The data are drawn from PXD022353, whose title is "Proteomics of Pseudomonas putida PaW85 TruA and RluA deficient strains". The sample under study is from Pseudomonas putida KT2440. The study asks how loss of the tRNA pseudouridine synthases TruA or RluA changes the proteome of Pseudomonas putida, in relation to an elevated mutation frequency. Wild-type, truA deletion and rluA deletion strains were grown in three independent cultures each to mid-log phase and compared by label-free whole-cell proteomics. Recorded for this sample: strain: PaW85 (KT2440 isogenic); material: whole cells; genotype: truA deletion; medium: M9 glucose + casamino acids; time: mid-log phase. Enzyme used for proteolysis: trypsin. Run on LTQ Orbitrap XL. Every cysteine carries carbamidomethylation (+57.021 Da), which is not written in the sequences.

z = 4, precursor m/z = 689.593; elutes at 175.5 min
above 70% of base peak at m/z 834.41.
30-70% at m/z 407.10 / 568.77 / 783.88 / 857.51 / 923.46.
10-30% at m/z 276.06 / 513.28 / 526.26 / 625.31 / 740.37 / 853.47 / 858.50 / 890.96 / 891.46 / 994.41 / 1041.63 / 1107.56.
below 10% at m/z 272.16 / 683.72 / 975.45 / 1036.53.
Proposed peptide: GVEKQNSTMITSVMLGEFRDNAATR (confidence 0.90)
Molecular formula: C114H191N35O40S2
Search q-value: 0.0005
Order not fixed by the main ion series: G1-M9, V13-M14, G16-R25
Peak annotations: 568.77 [y10(2+)], 625.31 [y11(2+)], 740.37 [y13(2+)], 783.88 [y14(2+)], 834.41 [y15(2+)], 890.96 [y16(2+)], 891.46 [y16(2+) iso1], 975.45 [b9]